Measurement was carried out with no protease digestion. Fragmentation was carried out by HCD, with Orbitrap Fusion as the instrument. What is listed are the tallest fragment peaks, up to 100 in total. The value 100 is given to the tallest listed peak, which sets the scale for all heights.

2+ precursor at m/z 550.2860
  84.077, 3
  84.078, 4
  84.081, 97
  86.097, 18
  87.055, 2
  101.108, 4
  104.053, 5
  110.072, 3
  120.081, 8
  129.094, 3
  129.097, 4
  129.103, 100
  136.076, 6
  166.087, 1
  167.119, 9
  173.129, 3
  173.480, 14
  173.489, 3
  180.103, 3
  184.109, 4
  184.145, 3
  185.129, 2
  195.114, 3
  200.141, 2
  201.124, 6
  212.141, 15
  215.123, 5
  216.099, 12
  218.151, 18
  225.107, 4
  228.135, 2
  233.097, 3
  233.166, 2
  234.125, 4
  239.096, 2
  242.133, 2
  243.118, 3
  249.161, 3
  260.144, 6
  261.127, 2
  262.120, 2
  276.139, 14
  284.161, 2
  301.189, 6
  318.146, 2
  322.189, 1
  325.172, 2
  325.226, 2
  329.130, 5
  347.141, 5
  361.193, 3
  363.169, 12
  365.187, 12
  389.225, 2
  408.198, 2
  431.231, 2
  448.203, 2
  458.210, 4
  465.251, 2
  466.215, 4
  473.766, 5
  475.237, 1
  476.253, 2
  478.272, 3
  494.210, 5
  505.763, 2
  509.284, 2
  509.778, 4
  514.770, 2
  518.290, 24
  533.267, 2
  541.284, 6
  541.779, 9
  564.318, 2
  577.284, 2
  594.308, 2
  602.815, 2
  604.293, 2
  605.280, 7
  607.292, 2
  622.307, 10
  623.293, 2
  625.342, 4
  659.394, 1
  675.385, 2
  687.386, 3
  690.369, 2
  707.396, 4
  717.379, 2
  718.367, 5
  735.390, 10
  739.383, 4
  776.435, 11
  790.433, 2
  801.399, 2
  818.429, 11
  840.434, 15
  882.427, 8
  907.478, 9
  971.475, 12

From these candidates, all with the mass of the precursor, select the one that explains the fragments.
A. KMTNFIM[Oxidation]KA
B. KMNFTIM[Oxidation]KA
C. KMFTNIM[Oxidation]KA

Choose A, KMTNFIM[Oxidation]KA.

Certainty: high, 99%
Peak assignments:
mz,ion
84.081,imm. K-NH3
86.097,imm. L/I
87.055,imm. N
101.108,a1
104.053,imm. M
120.081,imm. F
200.141,y2-H2O
201.124,y2-NH3
218.151,y2
242.133,b2-H2O
243.118,b2-NH3
260.144,b2
301.189,y3-CH4SO
329.130,MTN-H2O internal
347.141,MTN internal
361.193,b3
363.169,TNF internal
365.187,y3
389.225,IM[Oxidation]K internal
408.198,FIM[Oxidation] internal
458.210,b4-NH3
475.237,b4
476.253,TNFI internal
478.272,y4
494.210,MTNF internal
505.763,b8^2
518.290,precursor-CH4SO^2
541.284,precursor-H2O^2
541.779,precursor-NH3^2
594.308,a5
604.293,b5-H2O
605.280,b5-NH3
622.307,b5
625.342,y5
675.385,y6-CH4SO
707.396,a6
717.379,b6-H2O
718.367,b6-NH3
735.390,b6
739.383,y6
776.435,y7-CH4SO
818.429,b7-CH4SO
840.434,y7
882.427,b7
907.478,y8-CH4SO
971.475,y8